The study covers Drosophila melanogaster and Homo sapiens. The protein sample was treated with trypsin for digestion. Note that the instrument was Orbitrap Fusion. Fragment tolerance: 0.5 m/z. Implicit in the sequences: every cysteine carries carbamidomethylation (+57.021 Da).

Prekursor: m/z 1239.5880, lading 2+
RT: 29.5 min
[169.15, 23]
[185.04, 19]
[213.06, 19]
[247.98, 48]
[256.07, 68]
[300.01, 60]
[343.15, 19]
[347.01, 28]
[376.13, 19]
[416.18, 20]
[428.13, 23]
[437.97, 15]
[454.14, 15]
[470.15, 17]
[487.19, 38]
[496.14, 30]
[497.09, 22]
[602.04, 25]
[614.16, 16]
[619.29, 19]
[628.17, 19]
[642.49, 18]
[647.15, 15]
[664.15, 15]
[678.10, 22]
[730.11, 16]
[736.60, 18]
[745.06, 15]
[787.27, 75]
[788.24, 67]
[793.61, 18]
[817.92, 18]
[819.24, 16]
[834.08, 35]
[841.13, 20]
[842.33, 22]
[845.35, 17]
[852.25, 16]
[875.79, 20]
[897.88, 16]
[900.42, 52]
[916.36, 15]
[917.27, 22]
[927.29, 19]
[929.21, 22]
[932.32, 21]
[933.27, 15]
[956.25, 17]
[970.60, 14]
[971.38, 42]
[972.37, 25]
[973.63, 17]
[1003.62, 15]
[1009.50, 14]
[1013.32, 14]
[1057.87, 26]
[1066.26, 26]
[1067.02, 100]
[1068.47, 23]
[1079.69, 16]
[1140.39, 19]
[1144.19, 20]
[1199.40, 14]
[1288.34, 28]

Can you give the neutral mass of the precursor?
2477.161 Da [(m/z − 1.00728) × 2].

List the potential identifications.
SCVPDSPVWYSTQALGQDALQR
Certainty: very high

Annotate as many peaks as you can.
247.98 b2; 347.01 b3; 416.18 y3; 470.15 y4-NH3; 487.19 y4; 628.17 b6-H2O; 787.27 y7; 842.33 b8; 900.42 y8; 971.38 y9; 972.37 y9 isotope

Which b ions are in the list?
b2, b3 and b8.